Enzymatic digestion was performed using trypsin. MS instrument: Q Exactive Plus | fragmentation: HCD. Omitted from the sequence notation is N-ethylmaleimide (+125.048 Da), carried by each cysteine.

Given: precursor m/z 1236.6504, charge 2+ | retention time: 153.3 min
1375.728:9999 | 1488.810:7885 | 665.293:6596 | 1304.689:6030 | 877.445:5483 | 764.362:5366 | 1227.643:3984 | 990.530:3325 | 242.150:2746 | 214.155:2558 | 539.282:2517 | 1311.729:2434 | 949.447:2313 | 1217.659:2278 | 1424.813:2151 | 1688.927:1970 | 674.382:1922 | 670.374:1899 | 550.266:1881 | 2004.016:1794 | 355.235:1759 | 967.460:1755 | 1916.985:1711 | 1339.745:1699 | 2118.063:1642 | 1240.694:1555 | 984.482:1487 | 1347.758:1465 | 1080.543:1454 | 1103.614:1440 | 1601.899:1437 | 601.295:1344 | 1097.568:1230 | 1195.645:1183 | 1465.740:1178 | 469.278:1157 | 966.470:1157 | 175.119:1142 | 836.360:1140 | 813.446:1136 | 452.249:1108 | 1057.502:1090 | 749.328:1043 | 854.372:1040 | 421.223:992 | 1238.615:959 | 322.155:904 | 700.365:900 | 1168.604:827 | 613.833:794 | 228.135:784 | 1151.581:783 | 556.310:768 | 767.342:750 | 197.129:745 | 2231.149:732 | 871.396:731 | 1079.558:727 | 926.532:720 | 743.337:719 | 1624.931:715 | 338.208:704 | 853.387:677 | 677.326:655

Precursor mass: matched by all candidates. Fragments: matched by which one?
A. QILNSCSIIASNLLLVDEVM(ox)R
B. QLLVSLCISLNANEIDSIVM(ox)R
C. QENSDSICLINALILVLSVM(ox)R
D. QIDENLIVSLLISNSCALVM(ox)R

It's A: QILNSCSIIASNLLLVDEVM(ox)R.

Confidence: 99%
Peak identities:
175.119 → y1+
322.155 → y2+
421.223 → y3+
550.266 → y4+
665.293 → y5+
764.362 → y6+
877.445 → y7+
990.530 → y8+
1103.614 → y9+
1217.659 → y10+
1304.689 → y11+
1375.728 → y12+
1488.810 → y13+
1601.899 → y14+
1688.927 → y15+
1916.985 → y16+
2004.016 → y17+
2118.063 → y18+
2231.149 → y19+
242.150 → b2+
355.235 → b3+
469.278 → b4+
556.310 → b5+
871.396 → b7+
984.482 → b8+
1097.568 → b9+
1168.604 → b10+
601.295 → y5-CH4SO+
700.365 → y6-CH4SO+
813.446 → y7-CH4SO+
926.532 → y8-CH4SO+
1240.694 → y11-CH4SO+
1311.729 → y12-CH4SO+
1424.813 → y13-CH4SO+
1624.931 → y15-CH4SO+
338.208 → b3-NH3+
452.249 → b4-NH3+
539.282 → b5-NH3+
767.342 → b6-NH3+
853.387 → b7-H2O+
854.372 → b7-NH3+
966.470 → b8-H2O+
967.460 → b8-NH3+
1079.558 → b9-H2O+
1080.543 → b9-NH3+
1151.581 → b10-NH3+
1238.615 → b11-NH3+
1465.740 → b13-NH3+
214.155 → a2+
1227.643 → precursor-H2O++
228.135 → int. LN